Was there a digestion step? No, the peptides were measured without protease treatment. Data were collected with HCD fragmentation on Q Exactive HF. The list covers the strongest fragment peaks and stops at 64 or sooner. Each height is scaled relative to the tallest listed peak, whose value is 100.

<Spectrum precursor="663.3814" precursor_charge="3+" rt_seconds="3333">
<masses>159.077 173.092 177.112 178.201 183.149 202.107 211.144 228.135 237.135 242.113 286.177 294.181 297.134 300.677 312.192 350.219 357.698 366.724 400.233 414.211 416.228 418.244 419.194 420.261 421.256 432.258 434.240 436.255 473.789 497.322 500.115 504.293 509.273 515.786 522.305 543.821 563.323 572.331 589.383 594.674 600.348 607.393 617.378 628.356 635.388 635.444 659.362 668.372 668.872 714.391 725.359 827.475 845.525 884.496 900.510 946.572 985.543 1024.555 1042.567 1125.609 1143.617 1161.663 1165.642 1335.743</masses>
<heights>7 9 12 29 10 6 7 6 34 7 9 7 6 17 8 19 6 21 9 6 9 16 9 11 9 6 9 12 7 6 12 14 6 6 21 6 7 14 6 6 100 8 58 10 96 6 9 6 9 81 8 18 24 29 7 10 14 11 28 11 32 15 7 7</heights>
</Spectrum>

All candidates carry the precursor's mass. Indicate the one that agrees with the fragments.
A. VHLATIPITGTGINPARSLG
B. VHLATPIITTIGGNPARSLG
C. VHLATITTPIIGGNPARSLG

VHLATIPITGTGINPARSLG, listed as A. b and y ions with a match: 21 for A, 16 for B and 11 for C.

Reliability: very high
Annotation: {"int(TG)": 159.077, "int(AT)": 173.092, "int(IP-CO)": 183.149, "int(IP)": 211.144, "int(IN)": 228.135, "b2+": 237.135, "int(LAT)": 286.177, "int(TIP-H2O)": 294.181, "y6++": 300.677, "int(TIP)": 312.192, "b3+": 350.219, "y7++": 357.698, "b7++": 366.724, "b4+": 421.256, "y4+": 432.258, "y9-NH3++": 434.240, "b9++": 473.789, "b5-H2O+": 504.293, "b5+": 522.305, "b11-H2O++": 543.821, "b12-H2O++": 572.331, "y6+": 600.348, "a6+": 607.393, "b6-H2O+": 617.378, "b6+": 635.388, "y14-H2O++": 668.372, "y14-H2O++ isotope": 668.872, "y7+": 714.391, "y8+": 827.475, "b8+": 845.525, "y9+": 884.496, "b18++": 900.510, "b9+": 946.572, "y10+": 985.543, "y11-H2O+": 1024.555, "y11+": 1042.567, "y12-H2O+": 1125.609, "y12+": 1143.617, "b12+": 1161.663, "y14-H2O+": 1335.743}